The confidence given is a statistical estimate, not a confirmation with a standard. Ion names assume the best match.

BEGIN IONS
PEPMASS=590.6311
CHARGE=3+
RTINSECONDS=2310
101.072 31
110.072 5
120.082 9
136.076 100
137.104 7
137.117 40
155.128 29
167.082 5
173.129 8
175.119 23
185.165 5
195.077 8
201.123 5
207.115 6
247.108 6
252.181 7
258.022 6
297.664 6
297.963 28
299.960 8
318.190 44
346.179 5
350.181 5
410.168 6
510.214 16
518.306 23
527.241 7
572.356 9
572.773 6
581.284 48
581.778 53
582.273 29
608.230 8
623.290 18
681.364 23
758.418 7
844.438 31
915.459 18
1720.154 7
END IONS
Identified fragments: 155.13 (y(1) +K(+8.01)), 318.19 (y(2) +Y), 518.31 (y(4) +TV), 681.36 (y(5) +Y), 844.44 (y(6) +Y), 915.46 (y(7) +A), 527.24 (b(4)), 137.12 (y(1)-H2O), 510.21 (b(4)-NH3), 623.29 (b(5)-NH3), 101.07 (a(1)), 173.13 (internal IS-CO), 201.12 (internal IS), 136.08 (immonium Y)
Call: QM(+15.99)K(+8.01)DISQAYYTVYK(+8.01) [0.99]
Chemical formula: C67[13C]12H120N14[15N]4O25S | Theoretical neutral mass: 1768.8677 Da | Explained intensity: 56% | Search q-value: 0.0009 | Neutral mass: 1768.871 Da

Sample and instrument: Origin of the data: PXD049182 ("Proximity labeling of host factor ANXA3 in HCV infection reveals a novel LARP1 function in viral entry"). The sample: organism: Homo sapiens; hepatitis C virus; strain: Huh7.5; material: cell lysate streptavidin pull-down; extract: biotinylated proteins, streptavidin enrichment, in-gel trypsin digest. The digesting enzyme was trypsin. Spectra from Q Exactive, fragmentation method HCD.